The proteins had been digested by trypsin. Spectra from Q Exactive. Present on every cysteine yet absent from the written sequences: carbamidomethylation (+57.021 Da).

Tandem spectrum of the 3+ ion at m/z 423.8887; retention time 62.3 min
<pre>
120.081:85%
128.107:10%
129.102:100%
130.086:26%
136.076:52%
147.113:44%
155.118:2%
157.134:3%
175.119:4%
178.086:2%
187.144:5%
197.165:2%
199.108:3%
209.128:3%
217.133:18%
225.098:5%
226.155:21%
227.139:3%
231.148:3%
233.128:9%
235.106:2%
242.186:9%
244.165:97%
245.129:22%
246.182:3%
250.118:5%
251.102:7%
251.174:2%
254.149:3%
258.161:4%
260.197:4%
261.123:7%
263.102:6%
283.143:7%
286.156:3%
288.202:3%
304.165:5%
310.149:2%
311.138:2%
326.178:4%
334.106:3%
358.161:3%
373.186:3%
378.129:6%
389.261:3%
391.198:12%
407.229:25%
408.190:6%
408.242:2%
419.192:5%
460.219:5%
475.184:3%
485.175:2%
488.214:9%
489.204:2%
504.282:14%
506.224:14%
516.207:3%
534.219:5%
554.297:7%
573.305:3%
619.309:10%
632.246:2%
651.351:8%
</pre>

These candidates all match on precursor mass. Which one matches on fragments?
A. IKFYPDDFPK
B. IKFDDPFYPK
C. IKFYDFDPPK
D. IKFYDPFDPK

B - IKFDDPFYPK.

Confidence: 99%
Annotated peaks: y1 +K = 147.113, y2 +P = 244.165, y3 +Y = 407.229, y4 +F = 554.297, y5 +P = 651.351, y5^2+ = 326.178, b2 +IK = 242.186, b4 +FD = 504.282, b5 +D = 619.309, y1-H2O = 129.102, y1-NH3 = 130.086, y2-H2O = 226.155, y2-NH3 = 227.139, y8-NH3^2+ = 506.224, internal-PF-CO = 217.133, internal-YP-CO = 233.128, internal-FD-CO = 235.106, internal-PF = 245.129, internal-YP = 261.123, internal-FD = 263.102, internal-FY-CO = 283.143, internal-FY = 311.138, internal-FDD = 378.129, internal-KFD = 391.198, internal-PFY = 408.190, internal-FDDP = 475.184, immonium F = 120.081, immonium Y = 136.076